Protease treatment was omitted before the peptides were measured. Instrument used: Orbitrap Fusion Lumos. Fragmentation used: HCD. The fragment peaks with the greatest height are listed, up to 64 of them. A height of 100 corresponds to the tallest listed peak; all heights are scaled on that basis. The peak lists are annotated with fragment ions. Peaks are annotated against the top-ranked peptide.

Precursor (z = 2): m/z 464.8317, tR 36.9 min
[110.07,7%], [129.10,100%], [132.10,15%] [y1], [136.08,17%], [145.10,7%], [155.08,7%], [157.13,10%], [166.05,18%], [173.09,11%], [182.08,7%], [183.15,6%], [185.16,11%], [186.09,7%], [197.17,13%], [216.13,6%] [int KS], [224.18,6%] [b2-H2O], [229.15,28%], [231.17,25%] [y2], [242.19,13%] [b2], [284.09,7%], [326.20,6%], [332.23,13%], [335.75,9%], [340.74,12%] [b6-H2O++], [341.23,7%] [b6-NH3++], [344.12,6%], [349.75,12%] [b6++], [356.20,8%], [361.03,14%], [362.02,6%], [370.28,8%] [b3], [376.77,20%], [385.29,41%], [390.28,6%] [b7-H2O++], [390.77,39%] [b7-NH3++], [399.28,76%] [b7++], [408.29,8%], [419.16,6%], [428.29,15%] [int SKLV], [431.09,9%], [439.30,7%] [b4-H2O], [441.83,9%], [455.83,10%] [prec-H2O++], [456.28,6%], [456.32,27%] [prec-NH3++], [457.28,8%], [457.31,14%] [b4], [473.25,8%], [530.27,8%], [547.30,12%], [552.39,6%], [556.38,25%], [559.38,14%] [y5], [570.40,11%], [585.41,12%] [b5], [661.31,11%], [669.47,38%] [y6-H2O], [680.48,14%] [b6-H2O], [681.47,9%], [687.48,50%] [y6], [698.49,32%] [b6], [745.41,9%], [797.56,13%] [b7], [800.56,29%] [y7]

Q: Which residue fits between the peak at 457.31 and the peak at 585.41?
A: The spacing comes out at 128.10. That corresponds to lysine (K), residue mass 128.09.

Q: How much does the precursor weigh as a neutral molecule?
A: Mass (neutral) 927.649 Da, computed as (m/z − 1.00728) × 2.

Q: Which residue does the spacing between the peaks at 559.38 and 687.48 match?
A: A difference of 128.10 is observed; it matches lysine (K), residue mass 128.09.

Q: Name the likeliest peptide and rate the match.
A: KLKSKLVL - confident, 99%

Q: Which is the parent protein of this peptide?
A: Estradiol 17-beta-dehydrogenase 11 (HSD17B11, Q8NBQ5), residues 58 to 65.

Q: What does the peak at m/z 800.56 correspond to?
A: m/z 800.56: y7, the last 7 residues (LKSKLVL), charge 1+.

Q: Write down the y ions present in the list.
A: y1, y2, y5, y6 and y7.